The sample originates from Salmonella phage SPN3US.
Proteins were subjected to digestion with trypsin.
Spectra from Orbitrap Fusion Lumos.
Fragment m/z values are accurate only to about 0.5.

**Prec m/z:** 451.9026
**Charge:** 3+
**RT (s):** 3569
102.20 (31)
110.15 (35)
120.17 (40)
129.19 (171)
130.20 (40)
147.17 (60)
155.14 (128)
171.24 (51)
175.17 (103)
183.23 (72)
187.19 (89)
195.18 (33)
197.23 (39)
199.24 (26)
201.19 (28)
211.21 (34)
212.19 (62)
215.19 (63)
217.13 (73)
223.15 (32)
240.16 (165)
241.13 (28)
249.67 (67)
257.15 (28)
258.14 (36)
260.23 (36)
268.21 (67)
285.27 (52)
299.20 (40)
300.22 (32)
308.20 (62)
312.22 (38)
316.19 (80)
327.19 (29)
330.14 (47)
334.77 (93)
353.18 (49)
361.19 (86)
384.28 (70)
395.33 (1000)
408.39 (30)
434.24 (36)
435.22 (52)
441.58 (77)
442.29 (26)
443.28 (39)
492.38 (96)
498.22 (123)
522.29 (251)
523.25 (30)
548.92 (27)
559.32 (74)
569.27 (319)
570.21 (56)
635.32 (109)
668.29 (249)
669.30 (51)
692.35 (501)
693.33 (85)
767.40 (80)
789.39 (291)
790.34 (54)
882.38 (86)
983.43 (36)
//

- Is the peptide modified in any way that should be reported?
  Nope.

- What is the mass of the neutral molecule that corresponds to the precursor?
  Evaluating 3 × (m/z − 1.00728) gives 1352.686 Da.

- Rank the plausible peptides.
  EQLTDVVAHWR (very high, 99%)

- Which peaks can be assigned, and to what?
  569.27  y4
668.29  y5
240.16  b2-18
498.22  y3
175.17  y1
492.38  y8^2
334.77  y5^2 or b6-18^2
361.19  y2
882.38  y7
767.40  y6
353.18  b3-18
258.14  b2
983.43  y8
110.15  immonium H
548.92  y9^2

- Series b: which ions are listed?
  b2.

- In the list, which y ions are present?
  y1, y2, y3, y4, y5, y6, y7, y8 and y9.